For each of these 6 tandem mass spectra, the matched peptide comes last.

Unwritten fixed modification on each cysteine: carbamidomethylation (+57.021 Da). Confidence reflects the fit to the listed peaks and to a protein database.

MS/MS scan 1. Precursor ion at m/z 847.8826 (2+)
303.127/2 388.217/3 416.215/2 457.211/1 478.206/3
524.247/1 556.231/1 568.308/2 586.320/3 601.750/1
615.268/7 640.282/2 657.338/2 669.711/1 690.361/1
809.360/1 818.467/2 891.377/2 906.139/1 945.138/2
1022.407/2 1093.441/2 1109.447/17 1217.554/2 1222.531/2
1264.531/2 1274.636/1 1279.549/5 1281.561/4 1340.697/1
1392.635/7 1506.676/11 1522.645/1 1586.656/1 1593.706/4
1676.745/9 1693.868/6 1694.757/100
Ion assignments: 478.206 is y4, 615.268 is y5 +H, 891.377 is y7 +EF, 1022.407 is y8 +M, 1109.447 is y9 +S, 1222.531 is y10 +L, 1279.549 is y11 +G, 640.282 is y11 2+, 1392.635 is y12 +I, 1506.676 is y13 +N, 1593.706 is y14 +S, 303.127 is b3 +TSN, 416.215 is b4 +I, 586.320 is b6 +GL, 1217.554 is b11, 568.308 is b6-H2O, 388.217 is a4, 1694.757 is precursor
Peptide: TSNIGLSMEFHGNCK
Estimated confidence: secure, 99%
Modified residues: only the fixed ones; Molecular formula: C70H111N21O24S2; Monoisotopic mass: 1693.7552 Da; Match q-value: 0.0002

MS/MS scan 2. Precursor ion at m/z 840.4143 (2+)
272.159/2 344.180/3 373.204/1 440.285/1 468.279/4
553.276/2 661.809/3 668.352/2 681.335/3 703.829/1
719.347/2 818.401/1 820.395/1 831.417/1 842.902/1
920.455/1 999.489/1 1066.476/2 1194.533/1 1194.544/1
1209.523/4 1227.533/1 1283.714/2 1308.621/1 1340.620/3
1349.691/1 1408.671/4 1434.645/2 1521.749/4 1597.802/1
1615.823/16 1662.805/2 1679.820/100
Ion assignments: 553.276 is y4, 681.335 is y5 +Q, 818.401 is y6 +H, 1066.476 is y8 +M[Oxidation]T, 1194.544 is y9 +Q, 1408.671 is y11 +TI, 1521.749 is y12 +L, 272.159 is b3 +SAL, 373.204 is b4 +T, 999.489 is b9, 1434.645 is b12 +QCF, 468.279 is b5-H2O, 831.417 is precursor-H2O 2+, 1679.820 is precursor
Peptide: SALTIQM[Oxidation]THQCFVK
Estimated confidence: secure, 99%
Modified residues: oxidation on M7; Molecular formula: C72H118N20O22S2; Monoisotopic mass: 1678.8171 Da; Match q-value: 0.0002

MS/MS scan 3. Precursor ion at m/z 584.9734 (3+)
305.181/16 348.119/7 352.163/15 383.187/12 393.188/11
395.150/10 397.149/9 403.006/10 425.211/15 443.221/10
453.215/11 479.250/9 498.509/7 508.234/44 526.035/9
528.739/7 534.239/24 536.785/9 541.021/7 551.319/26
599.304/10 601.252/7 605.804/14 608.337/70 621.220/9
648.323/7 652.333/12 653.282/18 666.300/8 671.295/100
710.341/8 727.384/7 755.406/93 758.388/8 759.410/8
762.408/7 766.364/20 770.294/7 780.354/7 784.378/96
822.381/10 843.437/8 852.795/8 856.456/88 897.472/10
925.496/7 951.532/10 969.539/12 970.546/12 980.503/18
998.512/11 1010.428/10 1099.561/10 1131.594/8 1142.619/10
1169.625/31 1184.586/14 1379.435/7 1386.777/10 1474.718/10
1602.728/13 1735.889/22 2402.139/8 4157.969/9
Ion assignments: 305.181 is y3 +SAK, 551.319 is y5 +FV, 608.337 is y6 +G, 755.406 is y7 +F, 856.456 is y8 +T, 969.539 is y9 +L, 395.150 is b3 +HPC, 508.234 is b4 +L, 671.295 is b5 +Y, 784.378 is b6 +I, 897.472 is b7 +L, 998.512 is b8 +T, 951.532 is y9-H2O, 653.282 is b5-H2O, 766.364 is b6-H2O, 980.503 is b8-H2O, 1184.586 is b10-H2O, 352.163 is internal-FGF, 453.215 is internal-TFGF, 534.239 is internal-PCLY, 970.546 is y9 isotope
Peptide: HPCLYILTFGFVSAK
Estimated confidence: secure, 99%
Modified residues: only the fixed ones; Molecular formula: C84H125N19O20S; Monoisotopic mass: 1751.9069 Da; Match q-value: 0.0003

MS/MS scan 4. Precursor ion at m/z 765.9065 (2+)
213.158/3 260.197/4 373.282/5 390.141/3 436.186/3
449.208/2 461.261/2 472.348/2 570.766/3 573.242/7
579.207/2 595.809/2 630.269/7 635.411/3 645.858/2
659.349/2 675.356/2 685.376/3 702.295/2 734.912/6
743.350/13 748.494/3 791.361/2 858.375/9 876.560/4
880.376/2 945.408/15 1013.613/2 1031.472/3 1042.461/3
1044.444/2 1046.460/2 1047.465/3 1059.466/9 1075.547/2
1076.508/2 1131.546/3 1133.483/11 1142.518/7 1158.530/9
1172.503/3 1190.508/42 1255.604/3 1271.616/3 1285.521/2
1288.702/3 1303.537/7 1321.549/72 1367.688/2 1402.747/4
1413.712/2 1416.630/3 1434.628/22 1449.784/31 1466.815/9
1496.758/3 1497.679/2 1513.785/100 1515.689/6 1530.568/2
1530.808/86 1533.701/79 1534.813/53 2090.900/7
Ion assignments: 260.197 is y2 +LK, 373.282 is y3 +I, 472.348 is y4 +V, 635.411 is y5 +Y, 748.494 is y6 +L, 876.560 is y7 +Q, 1013.613 is y8 +H, 1288.702 is y10 +M[Oxidation]Q, 1402.747 is y11 +N, 390.141 is b3 +QNM[Oxidation], 1059.466 is b8, 1158.530 is b9 +V, 1271.616 is b10 +I, 570.766 is b9-H2O 2+, 1367.688 is b11-NH3, 1031.472 is a8, 1530.808 is precursor
Peptide: QNM[Oxidation]QHQLYVILK
Estimated confidence: probable, 90%
Modified residues: oxidation on M3; Molecular formula: C68H111N19O19S; Monoisotopic mass: 1529.8024 Da; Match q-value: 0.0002

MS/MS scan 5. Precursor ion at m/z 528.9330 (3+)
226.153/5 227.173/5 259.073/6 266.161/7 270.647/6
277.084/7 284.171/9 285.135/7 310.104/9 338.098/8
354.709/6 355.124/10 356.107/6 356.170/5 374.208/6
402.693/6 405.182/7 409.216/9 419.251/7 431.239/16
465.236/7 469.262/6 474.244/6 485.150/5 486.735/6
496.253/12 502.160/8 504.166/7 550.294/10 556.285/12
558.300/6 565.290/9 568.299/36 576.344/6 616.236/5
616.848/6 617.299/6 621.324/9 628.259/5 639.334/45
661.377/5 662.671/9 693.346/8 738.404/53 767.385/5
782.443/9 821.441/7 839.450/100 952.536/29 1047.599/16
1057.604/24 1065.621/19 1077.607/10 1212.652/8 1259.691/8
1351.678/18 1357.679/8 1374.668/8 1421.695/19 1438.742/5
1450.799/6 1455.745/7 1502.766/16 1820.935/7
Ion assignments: 284.171 is y2 +HK, 431.239 is y3 +F, 568.299 is y4 +H, 639.334 is y5 +A, 738.404 is y6 +V, 839.450 is y7 +T, 952.536 is y8 +I, 1065.621 is y9 +L, 1212.652 is y10 +M[Oxidation], 1455.745 is y12 +NE, 266.161 is y2-H2O, 821.441 is y7-H2O, 1047.599 is y9-H2O, 355.124 is b3-H2O, 356.107 is b3-NH3, 502.160 is b4-H2O, 227.173 is internal-LI, 259.073 is internal-EM[Oxidation]-H2O, 277.084 is internal-EM[Oxidation], 285.135 is internal-HF, 356.170 is internal-AHF, 374.208 is internal-M[Oxidation]LI, 409.216 is internal-TVAH
Peptide: ENEM[Oxidation]LITVAHFHK
Estimated confidence: secure, 99%
Modified residues: oxidation on M4; Molecular formula: C70H109N19O21S; Monoisotopic mass: 1583.7766 Da; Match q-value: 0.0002

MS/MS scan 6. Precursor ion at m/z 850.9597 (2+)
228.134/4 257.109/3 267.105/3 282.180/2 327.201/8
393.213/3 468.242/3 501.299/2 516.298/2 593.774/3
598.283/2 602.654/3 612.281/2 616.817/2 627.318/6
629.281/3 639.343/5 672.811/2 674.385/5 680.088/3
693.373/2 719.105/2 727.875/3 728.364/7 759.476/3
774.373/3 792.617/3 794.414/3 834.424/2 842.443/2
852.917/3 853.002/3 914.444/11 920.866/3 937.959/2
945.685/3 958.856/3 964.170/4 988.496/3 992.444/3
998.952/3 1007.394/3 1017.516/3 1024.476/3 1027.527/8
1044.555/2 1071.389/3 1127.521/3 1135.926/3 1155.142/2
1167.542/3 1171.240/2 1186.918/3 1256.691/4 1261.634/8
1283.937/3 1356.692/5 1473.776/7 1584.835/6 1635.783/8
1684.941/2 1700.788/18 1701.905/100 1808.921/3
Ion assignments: 627.318 is y5, 728.364 is y6 +T, 914.444 is y7 +W, 1027.527 is y8 +L, 1261.634 is y10 +SF, 1473.776 is y12 +VL, 228.134 is b2 +VQ, 327.201 is b3 +V, 674.385 is b6 +LSF, 1356.692 is y11-H2O, 842.443 is precursor-NH3 2+
Peptide: VQVLSFLWTHTQNK
Estimated confidence: secure, 99%
Modified residues: none; Molecular formula: C79H121N21O21; Monoisotopic mass: 1699.9046 Da; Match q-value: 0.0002

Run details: The material is from Mus musculus. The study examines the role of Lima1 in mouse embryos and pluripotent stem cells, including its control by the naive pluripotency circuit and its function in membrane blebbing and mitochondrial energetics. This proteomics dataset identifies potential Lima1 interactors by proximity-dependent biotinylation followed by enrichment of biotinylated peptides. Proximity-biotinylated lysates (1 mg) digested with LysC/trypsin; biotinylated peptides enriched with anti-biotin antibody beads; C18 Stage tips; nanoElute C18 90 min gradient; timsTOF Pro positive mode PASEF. The digest was prepared with trypsin. What were the spectra measured on? timsTOF Pro. Fragments with a clear isotope pattern were recalculated as singly charged ions.